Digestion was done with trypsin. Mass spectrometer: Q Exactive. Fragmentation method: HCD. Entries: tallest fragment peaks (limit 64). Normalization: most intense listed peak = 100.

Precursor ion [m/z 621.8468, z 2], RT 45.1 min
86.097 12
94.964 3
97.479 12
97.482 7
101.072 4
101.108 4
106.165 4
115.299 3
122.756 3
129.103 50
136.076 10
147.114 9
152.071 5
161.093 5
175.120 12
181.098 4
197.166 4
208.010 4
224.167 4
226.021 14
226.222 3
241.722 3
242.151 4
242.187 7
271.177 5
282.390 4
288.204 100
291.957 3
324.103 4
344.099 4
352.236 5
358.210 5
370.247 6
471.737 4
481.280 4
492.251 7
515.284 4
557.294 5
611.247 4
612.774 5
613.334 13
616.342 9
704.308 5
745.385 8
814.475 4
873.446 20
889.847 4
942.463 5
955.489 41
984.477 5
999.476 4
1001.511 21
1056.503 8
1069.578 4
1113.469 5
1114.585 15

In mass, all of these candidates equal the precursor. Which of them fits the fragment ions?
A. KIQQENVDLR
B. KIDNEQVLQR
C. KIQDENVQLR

A; KIQQENVDLR. Match counts for b and y ions: 10 for A, 4 for B and 8 for C.

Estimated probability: 0.99
Fragment annotation: 175.12 [y1] | 288.20 [y2] | 616.34 [y5] | 745.39 [y6] | 873.45 [y7] | 1001.51 [y8] | 1114.59 [y9] | 242.19 [b2] | 370.25 [b3] | 955.49 [b8] | 271.18 [y2-NH3] | 984.48 [y8-NH3] | 492.25 [y8-H2O++] | 352.24 [b3-H2O] | 481.28 [b4-NH3] | 101.11 [a1] | 613.33 [p-NH3++] | 242.15 [int IQ] | 86.10 [immonium L/I] | 101.07 [immonium Q]